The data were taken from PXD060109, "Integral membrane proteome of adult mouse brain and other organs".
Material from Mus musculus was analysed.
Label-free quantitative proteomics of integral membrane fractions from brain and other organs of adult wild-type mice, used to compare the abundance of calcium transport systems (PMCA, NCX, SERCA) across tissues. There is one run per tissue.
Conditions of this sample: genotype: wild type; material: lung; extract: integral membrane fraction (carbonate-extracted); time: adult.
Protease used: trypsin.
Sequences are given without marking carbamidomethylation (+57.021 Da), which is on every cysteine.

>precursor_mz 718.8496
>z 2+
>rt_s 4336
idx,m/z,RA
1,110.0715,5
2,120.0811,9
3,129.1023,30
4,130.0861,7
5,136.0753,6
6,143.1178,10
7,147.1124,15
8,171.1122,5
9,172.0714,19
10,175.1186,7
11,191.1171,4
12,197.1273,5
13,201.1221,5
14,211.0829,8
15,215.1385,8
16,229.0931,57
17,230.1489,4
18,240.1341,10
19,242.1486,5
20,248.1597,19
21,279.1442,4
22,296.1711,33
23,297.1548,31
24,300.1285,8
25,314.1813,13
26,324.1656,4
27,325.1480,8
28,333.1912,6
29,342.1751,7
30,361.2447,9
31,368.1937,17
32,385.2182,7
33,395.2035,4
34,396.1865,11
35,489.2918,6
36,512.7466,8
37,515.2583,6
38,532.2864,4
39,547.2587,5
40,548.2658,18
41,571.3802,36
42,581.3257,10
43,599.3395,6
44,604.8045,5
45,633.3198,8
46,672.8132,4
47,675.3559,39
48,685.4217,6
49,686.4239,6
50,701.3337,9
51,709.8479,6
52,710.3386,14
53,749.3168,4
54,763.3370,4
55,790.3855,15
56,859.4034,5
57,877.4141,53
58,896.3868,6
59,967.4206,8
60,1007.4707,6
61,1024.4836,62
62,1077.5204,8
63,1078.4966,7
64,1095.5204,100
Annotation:
120.0811	imm(F)
129.1023	y1-H2O
130.0861	y1-NH3
143.1178	internal GI-CO
147.1124	y1
171.1122	internal GI
172.0714	b2
211.0829	b3-H2O
229.0931	b3
242.1486	internal GIA
314.1813	a4
324.1656	b4-H2O
325.1480	b4-NH3
333.1912	y2
342.1751	b4
395.2035	b5-H2O
396.1865	b5-NH3
489.2918	y3
512.7466	y8²⁺
548.2658	y9²⁺
604.8045	y10²⁺
633.3198	y11²⁺
675.3559	y5
709.8479	precursor-H2O²⁺
710.3386	precursor-NH3²⁺
790.3855	y6
859.4034	y7-H2O
877.4141	y7
1024.4836	y8
1078.4966	y9-NH3
1095.5204	y9
Ranking:
* GNGIAFSDGERWK: very strong
Modifications: none
Molecular formula: C63H93N19O20
Precursor mass error: +0.2 ppm
Matched intensity: 65%
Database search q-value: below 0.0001
From protein: Cytochrome P450 2F2 (Cyp2f2, P33267)
Protein's organism: Mus musculus